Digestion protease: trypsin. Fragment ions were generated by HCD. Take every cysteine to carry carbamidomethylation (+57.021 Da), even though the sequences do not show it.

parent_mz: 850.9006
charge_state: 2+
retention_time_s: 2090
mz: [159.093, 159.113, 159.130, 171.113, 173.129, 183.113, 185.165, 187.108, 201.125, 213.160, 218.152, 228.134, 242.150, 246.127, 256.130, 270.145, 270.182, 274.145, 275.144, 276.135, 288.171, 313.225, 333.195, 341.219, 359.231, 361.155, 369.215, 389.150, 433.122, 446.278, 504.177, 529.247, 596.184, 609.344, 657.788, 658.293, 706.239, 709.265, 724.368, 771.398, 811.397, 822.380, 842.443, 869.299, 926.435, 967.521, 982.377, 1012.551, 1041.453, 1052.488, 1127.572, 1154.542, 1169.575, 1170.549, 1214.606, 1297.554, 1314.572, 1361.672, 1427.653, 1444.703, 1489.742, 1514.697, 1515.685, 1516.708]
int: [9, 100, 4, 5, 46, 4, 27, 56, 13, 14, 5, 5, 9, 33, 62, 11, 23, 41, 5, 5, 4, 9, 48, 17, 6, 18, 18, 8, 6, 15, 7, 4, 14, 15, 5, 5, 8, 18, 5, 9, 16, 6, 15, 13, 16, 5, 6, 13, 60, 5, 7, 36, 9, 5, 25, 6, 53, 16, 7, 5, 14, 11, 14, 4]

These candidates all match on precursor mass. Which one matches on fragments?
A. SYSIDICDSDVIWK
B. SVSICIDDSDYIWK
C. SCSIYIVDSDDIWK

Final answer: B, SVSICIDDSDYIWK. Matched b and y fragment ions: 2 for A, 14 for B and 2 for C.

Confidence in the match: firm
Peak labels:
159.09	W immonium
159.11	a2+
173.13	internal SI-CO
183.11	internal SI-H2O
187.11	b2+
201.13	internal SI
256.13	b3-H2O+
274.15	b3+
333.20	y2+
361.16	internal SIC
369.22	b4-H2O+
389.15	internal CID
433.12	internal DDSD
446.28	y3+
504.18	internal CIDD
529.25	b5-H2O+
609.34	y4+
657.79	y10++
658.29	y10++ isotope
724.37	y5+
811.40	y6+
926.44	y7+
1041.45	y8+
1154.54	y9+
1297.55	y10-NH3+
1314.57	y10+
1427.65	y11+
1514.70	y12+